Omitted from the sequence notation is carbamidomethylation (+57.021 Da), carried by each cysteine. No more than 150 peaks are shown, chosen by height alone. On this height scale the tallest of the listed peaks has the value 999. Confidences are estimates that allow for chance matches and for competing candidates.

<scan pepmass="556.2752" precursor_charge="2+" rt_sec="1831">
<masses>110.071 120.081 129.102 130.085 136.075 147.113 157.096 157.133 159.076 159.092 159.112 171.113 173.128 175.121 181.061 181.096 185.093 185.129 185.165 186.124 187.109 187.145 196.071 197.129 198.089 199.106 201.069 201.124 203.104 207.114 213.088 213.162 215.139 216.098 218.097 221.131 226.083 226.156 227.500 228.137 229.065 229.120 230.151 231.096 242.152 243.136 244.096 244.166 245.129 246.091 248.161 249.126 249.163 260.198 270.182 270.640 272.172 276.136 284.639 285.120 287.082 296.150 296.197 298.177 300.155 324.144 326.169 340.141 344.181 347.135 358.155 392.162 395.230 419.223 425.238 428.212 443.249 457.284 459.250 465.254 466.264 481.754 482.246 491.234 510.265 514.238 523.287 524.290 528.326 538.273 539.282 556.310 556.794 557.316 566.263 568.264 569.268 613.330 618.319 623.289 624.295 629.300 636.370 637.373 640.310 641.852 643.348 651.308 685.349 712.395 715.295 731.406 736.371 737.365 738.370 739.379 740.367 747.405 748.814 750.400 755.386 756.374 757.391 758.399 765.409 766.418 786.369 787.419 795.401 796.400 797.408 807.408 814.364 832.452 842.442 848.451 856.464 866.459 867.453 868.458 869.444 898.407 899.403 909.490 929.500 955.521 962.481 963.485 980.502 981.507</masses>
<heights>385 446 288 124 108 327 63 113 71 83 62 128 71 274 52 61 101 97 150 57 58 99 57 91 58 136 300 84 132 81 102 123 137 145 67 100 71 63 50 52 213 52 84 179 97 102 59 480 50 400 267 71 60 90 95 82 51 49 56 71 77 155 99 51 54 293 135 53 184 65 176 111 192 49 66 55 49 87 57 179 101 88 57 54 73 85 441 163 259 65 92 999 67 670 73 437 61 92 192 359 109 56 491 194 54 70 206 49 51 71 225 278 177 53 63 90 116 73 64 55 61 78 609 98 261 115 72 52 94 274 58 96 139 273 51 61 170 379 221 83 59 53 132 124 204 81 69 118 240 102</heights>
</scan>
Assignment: MNTELGAFTK
Chance of being right: 99%
Mods: none; Calculated monoisotopic mass: 1110.5379 Da; Share of listed intensity explained: 28%; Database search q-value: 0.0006
Assignments: imm. F 120.081, y(1)-H2O 129.102, y(1)-NH3 130.085, y(1) 147.113, a(2) 218.097, b(2)-NH3 229.065, y(2)-H2O 230.151, b(2) 246.091, y(2) 248.161, y(2) isotope 249.163, GAF internal 276.136, ELG internal 300.155, TEL-H2O internal 326.169, TEL internal 344.181, b(3) 347.135, y(3) 395.230, y(4) 466.264, y(9)-H2O++ 481.754, y(9)-NH3++ 482.246, y(5) 523.287, y(5) isotope 524.290, y(6) 636.370, y(6) isotope 637.373, y(7)-H2O 747.405, y(7) 765.409, y(7) isotope 766.418, y(8)-H2O 848.451, y(8) 866.459, y(9)-H2O 962.481, y(9)-NH3 963.485, y(9) 980.502, y(9) isotope 981.507

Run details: The analysed material came from Bos taurus. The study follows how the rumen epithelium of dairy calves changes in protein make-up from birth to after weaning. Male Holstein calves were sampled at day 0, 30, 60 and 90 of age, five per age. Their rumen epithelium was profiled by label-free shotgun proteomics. Recorded for this sample: strain: Holstein; material: rumen epithelium. The sample was digested using trypsin. Fragmentation was carried out by HCD, with Q Exactive HF as the instrument.